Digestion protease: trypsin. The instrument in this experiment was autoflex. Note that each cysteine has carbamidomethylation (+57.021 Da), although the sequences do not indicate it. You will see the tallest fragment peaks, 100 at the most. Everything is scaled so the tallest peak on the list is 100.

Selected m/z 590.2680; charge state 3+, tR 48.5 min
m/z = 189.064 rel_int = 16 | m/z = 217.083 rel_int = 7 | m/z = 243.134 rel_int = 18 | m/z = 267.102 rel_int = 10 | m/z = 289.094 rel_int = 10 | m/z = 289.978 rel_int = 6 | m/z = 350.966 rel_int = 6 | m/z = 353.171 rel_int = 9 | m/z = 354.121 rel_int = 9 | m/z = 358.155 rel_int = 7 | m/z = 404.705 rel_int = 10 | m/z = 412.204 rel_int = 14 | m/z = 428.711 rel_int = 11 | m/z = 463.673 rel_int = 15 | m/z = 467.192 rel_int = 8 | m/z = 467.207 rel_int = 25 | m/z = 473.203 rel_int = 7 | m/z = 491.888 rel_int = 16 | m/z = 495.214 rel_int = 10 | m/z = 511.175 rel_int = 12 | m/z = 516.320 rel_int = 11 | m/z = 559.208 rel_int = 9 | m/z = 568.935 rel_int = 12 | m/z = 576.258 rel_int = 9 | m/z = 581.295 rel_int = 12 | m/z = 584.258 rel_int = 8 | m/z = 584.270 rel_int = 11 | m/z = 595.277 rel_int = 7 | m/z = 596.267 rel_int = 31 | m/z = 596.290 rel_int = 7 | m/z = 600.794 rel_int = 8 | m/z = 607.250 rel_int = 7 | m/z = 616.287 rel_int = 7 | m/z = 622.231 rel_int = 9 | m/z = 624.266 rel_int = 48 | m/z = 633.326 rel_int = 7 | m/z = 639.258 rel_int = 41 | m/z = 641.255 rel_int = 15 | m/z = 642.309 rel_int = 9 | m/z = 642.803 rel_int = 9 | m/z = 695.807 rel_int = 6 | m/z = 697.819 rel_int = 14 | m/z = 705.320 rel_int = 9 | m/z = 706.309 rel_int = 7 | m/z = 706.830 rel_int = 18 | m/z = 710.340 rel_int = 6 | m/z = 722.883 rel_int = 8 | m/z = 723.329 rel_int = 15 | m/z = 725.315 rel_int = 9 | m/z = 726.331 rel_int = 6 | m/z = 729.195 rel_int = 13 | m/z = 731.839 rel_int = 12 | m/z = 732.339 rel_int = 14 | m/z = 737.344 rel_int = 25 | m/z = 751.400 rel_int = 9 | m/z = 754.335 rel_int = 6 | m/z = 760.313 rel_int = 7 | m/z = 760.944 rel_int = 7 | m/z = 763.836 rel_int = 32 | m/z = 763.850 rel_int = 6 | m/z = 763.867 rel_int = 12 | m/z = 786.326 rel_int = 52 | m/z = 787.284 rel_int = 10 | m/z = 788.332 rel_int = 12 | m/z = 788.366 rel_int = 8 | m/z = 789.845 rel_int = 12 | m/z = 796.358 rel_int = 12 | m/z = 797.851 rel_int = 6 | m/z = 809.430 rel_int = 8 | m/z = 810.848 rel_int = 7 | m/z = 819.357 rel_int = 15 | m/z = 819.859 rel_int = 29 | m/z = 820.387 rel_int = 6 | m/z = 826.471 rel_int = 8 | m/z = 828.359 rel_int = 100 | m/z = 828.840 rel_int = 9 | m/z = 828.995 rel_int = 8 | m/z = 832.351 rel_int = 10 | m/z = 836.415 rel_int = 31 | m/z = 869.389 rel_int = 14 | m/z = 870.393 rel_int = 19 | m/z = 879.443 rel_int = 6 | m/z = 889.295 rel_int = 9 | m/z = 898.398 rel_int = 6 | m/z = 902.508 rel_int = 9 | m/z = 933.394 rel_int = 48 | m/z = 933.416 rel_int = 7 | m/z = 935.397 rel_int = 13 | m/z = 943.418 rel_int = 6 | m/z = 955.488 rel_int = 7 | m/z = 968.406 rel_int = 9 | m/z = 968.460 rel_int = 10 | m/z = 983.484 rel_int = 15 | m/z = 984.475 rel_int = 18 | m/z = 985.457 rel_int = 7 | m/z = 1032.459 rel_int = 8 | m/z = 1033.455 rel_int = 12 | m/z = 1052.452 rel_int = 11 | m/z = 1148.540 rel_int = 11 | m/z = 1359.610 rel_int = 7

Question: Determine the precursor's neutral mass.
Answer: 1767.782 Da, where the mass equals 3 times (m/z − 1.00728).

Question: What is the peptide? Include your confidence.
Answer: LEDEHLVFFCQM[+15.9949]GK (prob. 0.99)

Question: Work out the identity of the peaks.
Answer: 243.134 b2, 358.155 b3, 467.207 y7^2, 511.175 int EDEH, 568.935 precursor-CH4SO^3, 584.270 precursor-H2O^3, 596.267 a5, 622.231 y5-NH3, 624.266 b5, 639.258 y5, 697.819 y11-NH3^2, 731.839 y12-CH4SO^2, 732.339 y12-CH4SO^2+i, 737.344 b6, 763.836 y12^2, 786.326 y6, 796.358 y13-CH4SO^2, 819.357 y13-H2O^2, 819.859 y13-NH3^2, 828.359 y13^2, 836.415 b7, 933.394 y7, 955.488 a8, 968.460 y8-CH4SO, 983.484 b8, 1032.459 y8

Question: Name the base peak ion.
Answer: Ion y13^2 is the peak at m/z 828.359: the last 13 residues (EDEHLVFFCQMGK), charge 2+.

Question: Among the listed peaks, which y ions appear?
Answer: y5, y6, y7, y8, y12 and y13.